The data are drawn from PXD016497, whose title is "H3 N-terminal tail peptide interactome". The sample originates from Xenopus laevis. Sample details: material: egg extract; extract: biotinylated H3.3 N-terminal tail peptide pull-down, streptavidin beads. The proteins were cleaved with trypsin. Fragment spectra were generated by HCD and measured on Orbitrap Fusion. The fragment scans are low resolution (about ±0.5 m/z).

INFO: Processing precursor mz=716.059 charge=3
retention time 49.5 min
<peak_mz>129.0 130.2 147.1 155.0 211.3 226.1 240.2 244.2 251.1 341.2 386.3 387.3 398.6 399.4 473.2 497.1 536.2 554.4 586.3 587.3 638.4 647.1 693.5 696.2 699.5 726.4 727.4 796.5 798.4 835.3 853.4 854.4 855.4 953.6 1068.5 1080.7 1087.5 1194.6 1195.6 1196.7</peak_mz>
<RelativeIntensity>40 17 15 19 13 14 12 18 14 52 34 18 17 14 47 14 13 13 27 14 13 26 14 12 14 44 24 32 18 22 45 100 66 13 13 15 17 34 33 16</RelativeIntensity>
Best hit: LRVNAGDQPGADVGPLISPAAK [secure, 99%]
Modifications: none
Elemental formula: C93H156N28O30
Theoretical neutral mass: 2145.1542 Da
Bonds covered: 11 of 21
Observed mass: 2145.155 Da
Residues the ladder does not order: L1-A5, G6-D7, P9-D12, P19-A21
Explained peaks: 147.1 [y1 +K], 386.3 [y4 +PAA], 473.2 [y5 +S], 586.3 [y6 +I], 699.5 [y7 +L], 796.5 [y8 +P], 853.4 [y9 +G], 647.1 [y14(2+)], 554.4 [b5], 726.4 [b7 +GD], 854.4 [b8 +Q], 1194.6 [b12], 129.0 [y1-18], 341.2 [a3], 587.3 [y6 iso1], 727.4 [b7 iso1], 855.4 [b8 iso1]